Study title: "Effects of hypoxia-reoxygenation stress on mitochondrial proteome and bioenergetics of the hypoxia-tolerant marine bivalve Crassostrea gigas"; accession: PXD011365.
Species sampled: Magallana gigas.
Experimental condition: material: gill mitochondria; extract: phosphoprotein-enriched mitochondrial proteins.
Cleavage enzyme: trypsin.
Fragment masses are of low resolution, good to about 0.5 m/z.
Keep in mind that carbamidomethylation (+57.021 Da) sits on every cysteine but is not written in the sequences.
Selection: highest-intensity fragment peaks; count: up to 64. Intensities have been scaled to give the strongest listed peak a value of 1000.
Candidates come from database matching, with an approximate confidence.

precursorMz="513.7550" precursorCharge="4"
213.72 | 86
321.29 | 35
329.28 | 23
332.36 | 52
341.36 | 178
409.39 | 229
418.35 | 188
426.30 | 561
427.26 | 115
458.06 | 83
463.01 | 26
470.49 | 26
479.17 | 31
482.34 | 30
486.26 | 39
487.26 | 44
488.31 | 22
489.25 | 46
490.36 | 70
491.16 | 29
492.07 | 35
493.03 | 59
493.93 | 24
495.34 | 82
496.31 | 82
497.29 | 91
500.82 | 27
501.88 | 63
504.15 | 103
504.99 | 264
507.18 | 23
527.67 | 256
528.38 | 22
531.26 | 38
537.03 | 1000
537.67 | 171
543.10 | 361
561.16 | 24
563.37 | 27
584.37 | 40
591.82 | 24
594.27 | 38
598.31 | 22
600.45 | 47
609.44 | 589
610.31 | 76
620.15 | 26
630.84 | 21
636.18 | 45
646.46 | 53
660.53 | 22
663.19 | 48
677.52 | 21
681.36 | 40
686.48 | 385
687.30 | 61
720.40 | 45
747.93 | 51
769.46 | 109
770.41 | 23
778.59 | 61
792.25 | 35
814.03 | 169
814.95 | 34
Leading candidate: KMNDMGDKPSLPGPSAPGPR - confident
Theoretical neutral mass: 2050.9928 Da
Precursor mass error: -0.9 ppm
From protein: Poly [ADP-ribose] polymerase (A0A8W8IRG6)
Species: Magallana gigas
Fragment assignments:
* 329.28 = y3
* 426.30 = y4
* 213.72 = y4^2
* 497.29 = y5
* 584.37 = y6
* 681.36 = y7
* 341.36 = y7^2
* 418.35 = y9^2
* 489.25 = b4
* 620.15 = b5
* 792.25 = b7
* 609.44 = b11^2
* 686.48 = b13^2
* 458.06 = b13^3
* 814.03 = b16^2
* 543.10 = b16^3
* 720.40 = y8-H2O
* 769.46 = b15-H2O^2
* 427.26 = y4 iso1